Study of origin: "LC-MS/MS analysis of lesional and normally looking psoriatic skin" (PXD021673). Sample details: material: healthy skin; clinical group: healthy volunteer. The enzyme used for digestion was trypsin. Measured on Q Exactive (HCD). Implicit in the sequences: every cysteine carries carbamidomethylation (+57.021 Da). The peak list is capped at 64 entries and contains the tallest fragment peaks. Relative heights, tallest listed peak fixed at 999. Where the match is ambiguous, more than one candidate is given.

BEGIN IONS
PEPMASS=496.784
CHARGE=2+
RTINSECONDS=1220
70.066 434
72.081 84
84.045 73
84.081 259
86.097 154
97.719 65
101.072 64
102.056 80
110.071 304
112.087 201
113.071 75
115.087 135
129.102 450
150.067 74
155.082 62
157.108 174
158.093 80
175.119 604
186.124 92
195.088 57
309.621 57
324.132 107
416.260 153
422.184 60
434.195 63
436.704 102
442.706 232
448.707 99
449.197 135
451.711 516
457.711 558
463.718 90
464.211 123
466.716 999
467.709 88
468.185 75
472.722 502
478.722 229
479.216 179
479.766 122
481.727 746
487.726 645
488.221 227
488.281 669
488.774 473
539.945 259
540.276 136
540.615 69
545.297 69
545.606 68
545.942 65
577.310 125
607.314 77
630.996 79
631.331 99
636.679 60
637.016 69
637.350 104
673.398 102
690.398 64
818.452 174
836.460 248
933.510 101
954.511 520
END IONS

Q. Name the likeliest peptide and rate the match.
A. RYKELQR
Posterior probability: 0.99

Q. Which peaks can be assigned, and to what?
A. 175.119 y1, 416.260 y3, 545.297 y4, 673.398 y5, 836.460 y6, 577.310 b4, 690.398 b5, 818.452 b6, 157.108 y1-H2O, 158.093 y1-NH3, 84.045 immonium E-H2O, 84.081 immonium K-NH3, 86.097 immonium L/I, 101.072 immonium Q, 102.056 immonium E, 112.087 immonium R-NH3

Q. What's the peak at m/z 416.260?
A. At m/z 416.260 the ion is y3, which denotes the last 3 residues (LQR), charge 1+.